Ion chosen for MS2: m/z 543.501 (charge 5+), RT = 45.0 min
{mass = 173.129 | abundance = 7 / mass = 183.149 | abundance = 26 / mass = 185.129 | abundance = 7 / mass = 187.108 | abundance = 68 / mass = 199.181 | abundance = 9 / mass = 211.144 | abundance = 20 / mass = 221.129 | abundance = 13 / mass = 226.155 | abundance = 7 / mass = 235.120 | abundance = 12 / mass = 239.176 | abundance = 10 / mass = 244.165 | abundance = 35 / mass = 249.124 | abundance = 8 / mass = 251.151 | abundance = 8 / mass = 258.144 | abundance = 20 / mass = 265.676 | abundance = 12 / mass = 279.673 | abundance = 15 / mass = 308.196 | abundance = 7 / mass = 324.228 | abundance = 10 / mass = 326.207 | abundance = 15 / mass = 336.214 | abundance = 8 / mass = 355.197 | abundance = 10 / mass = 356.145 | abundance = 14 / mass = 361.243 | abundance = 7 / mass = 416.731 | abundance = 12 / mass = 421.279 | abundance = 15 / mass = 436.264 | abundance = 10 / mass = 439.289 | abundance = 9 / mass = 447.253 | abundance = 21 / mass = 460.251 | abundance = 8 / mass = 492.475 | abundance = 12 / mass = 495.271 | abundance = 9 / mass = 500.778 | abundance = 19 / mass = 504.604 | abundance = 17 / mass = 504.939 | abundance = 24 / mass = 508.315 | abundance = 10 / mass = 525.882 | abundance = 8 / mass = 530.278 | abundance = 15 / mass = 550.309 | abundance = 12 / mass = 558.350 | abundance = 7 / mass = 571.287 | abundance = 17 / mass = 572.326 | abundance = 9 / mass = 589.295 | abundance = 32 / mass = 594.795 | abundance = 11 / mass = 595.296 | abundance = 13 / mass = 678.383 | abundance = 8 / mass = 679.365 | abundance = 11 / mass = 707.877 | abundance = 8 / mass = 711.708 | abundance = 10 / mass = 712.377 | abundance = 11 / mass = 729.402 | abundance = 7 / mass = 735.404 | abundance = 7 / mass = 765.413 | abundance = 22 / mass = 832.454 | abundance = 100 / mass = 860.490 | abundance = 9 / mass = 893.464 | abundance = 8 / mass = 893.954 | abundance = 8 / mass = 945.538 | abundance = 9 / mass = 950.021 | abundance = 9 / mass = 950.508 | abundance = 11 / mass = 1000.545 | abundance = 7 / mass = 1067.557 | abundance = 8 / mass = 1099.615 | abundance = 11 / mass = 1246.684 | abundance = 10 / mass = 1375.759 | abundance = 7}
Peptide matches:
- SVAPILPHLAEEVFQHIPYAKEPK (confidence 99%)
Theoretical neutral mass: 2712.4639 Da
Share of listed intensity explained: 39%
Cleavages seen: 10 of 23
Measured neutral mass: 2712.469 Da
Residues the ladder does not order: S1-V2, P7-L9, A10-V13, F14-H16, Y19-E22, P23-K24
Annotated peaks:
{mass = 173.129 | abundance = 7 | annotation = ? / mass = 183.149 | abundance = 26 | annotation = ? / mass = 185.129 | abundance = 7 | annotation = ? / mass = 187.108 | abundance = 68 | annotation = b2 / mass = 199.181 | abundance = 9 | annotation = ? / mass = 211.144 | abundance = 20 | annotation = ? / mass = 221.129 | abundance = 13 | annotation = ? / mass = 226.155 | abundance = 7 | annotation = y2-H2O / mass = 235.120 | abundance = 12 | annotation = ? / mass = 239.176 | abundance = 10 | annotation = ? / mass = 244.165 | abundance = 35 | annotation = y2 / mass = 249.124 | abundance = 8 | annotation = ? / mass = 251.151 | abundance = 8 | annotation = ? / mass = 258.144 | abundance = 20 | annotation = b3 / mass = 265.676 | abundance = 12 | annotation = ? / mass = 279.673 | abundance = 15 | annotation = ? / mass = 308.196 | abundance = 7 | annotation = ? / mass = 324.228 | abundance = 10 | annotation = internal-PIL / mass = 326.207 | abundance = 15 | annotation = ? / mass = 336.214 | abundance = 8 | annotation = ? / mass = 355.197 | abundance = 10 | annotation = b4 / mass = 356.145 | abundance = 14 | annotation = ? / mass = 361.243 | abundance = 7 | annotation = ? / mass = 416.731 | abundance = 12 | annotation = y7++ / mass = 421.279 | abundance = 15 | annotation = internal-PILP / mass = 436.264 | abundance = 10 | annotation = ? / mass = 439.289 | abundance = 9 | annotation = ? / mass = 447.253 | abundance = 21 | annotation = ? / mass = 460.251 | abundance = 8 | annotation = internal-PYAK / mass = 492.475 | abundance = 12 | annotation = ? / mass = 495.271 | abundance = 9 | annotation = ? / mass = 500.778 | abundance = 19 | annotation = ? / mass = 504.604 | abundance = 17 | annotation = ? / mass = 504.939 | abundance = 24 | annotation = ? / mass = 508.315 | abundance = 10 | annotation = ? / mass = 525.882 | abundance = 8 | annotation = ? / mass = 530.278 | abundance = 15 | annotation = ? / mass = 550.309 | abundance = 12 | annotation = ? / mass = 558.350 | abundance = 7 | annotation = ? / mass = 571.287 | abundance = 17 | annotation = ? / mass = 572.326 | abundance = 9 | annotation = ? / mass = 589.295 | abundance = 32 | annotation = internal-PYAKE / mass = 594.795 | abundance = 11 | annotation = ? / mass = 595.296 | abundance = 13 | annotation = ? / mass = 678.383 | abundance = 8 | annotation = ? / mass = 679.365 | abundance = 11 | annotation = y11++ / mass = 707.877 | abundance = 8 | annotation = ? / mass = 711.708 | abundance = 10 | annotation = y18+++ / mass = 712.377 | abundance = 11 | annotation = ? / mass = 729.402 | abundance = 7 | annotation = ? / mass = 735.404 | abundance = 7 | annotation = y6 / mass = 765.413 | abundance = 22 | annotation = ? / mass = 832.454 | abundance = 100 | annotation = y7 / mass = 860.490 | abundance = 9 | annotation = ? / mass = 893.464 | abundance = 8 | annotation = y15++ / mass = 893.954 | abundance = 8 | annotation = ? / mass = 945.538 | abundance = 9 | annotation = y8 / mass = 950.021 | abundance = 9 | annotation = ? / mass = 950.508 | abundance = 11 | annotation = ? / mass = 1000.545 | abundance = 7 | annotation = ? / mass = 1067.557 | abundance = 8 | annotation = ? / mass = 1099.615 | abundance = 11 | annotation = ? / mass = 1246.684 | abundance = 10 | annotation = ? / mass = 1375.759 | abundance = 7 | annotation = ?}

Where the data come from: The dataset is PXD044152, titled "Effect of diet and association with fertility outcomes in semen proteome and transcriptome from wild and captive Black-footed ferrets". Sample: Mustela nigripes. The sample: material: semen (pooled by diet group); method: C18 nanoLC 60 min, Orbitrap Exploris 480, data-dependent acquisition. Digestion of the proteins employed trypsin.